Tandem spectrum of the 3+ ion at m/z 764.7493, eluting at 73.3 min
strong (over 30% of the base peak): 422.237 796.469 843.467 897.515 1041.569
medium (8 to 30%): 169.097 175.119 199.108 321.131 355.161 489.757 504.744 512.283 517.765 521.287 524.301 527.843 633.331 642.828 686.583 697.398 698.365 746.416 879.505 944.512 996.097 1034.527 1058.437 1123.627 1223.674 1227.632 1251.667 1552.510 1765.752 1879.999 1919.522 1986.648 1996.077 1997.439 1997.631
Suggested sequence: LRNEAIVTPAGEPTPLTAASGAR
Certainty: 90%
Modifications: none; Chemical formula: C98H166N30O33; Error: +1.2 ppm; Bond coverage: 10 of 22; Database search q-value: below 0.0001; Source protein: 3,4-dihydroxy-2-butanone-4-phosphate synthase (CHLRE_14g620350v5, A0A2K3CXZ7); Location: 284-306; Species: Chlamydomonas reinhardtii; Measured neutral mass: 2291.226 Da; Stretches of unproven order: L1-I6, P9-A10, G11-E12, T17-A22
Fragment assignments:
169.097 → int. PA
175.119 → y1
199.108 → int. TP
355.161 → int. PAGE
422.237 → y9^2
512.283 → y11-H2O^2
521.287 → y11^2
524.301 → b10-H2O^2
633.331 → y7
697.398 → b6
698.365 → y15^2
746.416 → y8
796.469 → b7
843.467 → y9
879.505 → b8-H2O
897.515 → b8
944.512 → y10
1041.569 → y11
1223.674 → a12
1227.632 → y13
1251.667 → b12

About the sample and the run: The sample material stems from Chlamydomonas reinhardtii. The sample: material: soluble secretome of mating gametes; extract: SDS-PAGE gel slice, tryptic digest. The peptides result from digestion with trypsin. Instrument of acquisition: Orbitrap Fusion.